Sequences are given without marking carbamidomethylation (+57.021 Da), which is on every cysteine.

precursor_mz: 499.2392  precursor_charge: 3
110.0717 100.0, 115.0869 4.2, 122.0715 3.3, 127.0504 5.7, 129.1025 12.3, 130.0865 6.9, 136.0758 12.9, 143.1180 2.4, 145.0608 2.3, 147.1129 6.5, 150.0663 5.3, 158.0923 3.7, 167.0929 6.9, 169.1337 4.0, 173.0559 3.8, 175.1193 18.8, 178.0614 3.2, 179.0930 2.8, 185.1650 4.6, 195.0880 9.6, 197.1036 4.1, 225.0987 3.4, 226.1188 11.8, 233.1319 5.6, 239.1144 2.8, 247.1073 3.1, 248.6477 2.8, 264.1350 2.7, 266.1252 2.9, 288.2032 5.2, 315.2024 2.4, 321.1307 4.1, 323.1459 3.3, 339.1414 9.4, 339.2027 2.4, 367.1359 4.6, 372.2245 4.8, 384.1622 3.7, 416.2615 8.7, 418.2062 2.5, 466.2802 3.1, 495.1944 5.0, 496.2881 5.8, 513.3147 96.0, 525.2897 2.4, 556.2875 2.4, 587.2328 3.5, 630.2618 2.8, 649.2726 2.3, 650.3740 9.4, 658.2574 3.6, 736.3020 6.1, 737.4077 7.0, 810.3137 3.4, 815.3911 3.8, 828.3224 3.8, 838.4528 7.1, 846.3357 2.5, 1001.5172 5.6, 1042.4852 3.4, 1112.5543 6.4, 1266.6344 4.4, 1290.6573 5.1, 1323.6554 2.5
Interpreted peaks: y1 +R 175.12; y2 +I 288.20; y3 +Q 416.26; y4 +P 513.31; y5 +H 650.37; y6 +S 737.41; y7 +T 838.45; y8 +Y 1001.52; y10 +HQ 1266.63; y11 +G 1323.66; b2 +GD 173.06; b4 +GH 367.14; b5 +Q 495.19; b6 +Y 658.26; b8 +TS 846.34; y1-NH3 158.09; y4-NH3 496.29; y4-NH3(2+) 248.65; y9-NH3 1112.55; y9-H2O(2+) 556.29; b8-H2O 828.32; a2 145.06; a4 339.14; a6 630.26; internal-GH-CO 167.09; internal-GH 195.09; internal-SH-CO 197.10; internal-SH 225.10; internal-PQ 226.12; internal-HQ 266.13; internal-GHQ 323.15; internal-PQI 339.20; Imm-H 110.07; Imm-Y 136.08
Leading candidate: GDGHQYTSHPQIR
ID confidence: 99%
Competing matches: nothing close
PTMs: none; Calculated mass: 1494.6964 Da; Explained intensity: 75%; Bond coverage: 11 of 12; Order not shown by the fragments: G1-D2

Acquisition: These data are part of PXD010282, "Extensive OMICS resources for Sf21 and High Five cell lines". Organisms in this study: Spodoptera frugiperda and Trichoplusia ni. Conditions of this sample: strain: Sf21; material: cells; extract: tryptic peptides, high pH reversed-phase prefractionated; method: MaxQuant Andromeda peak list, HCD FTMS. Protease: trypsin. The peak lists were processed by MaxQuant, which moves fragments of known charge to their 1+ m/z.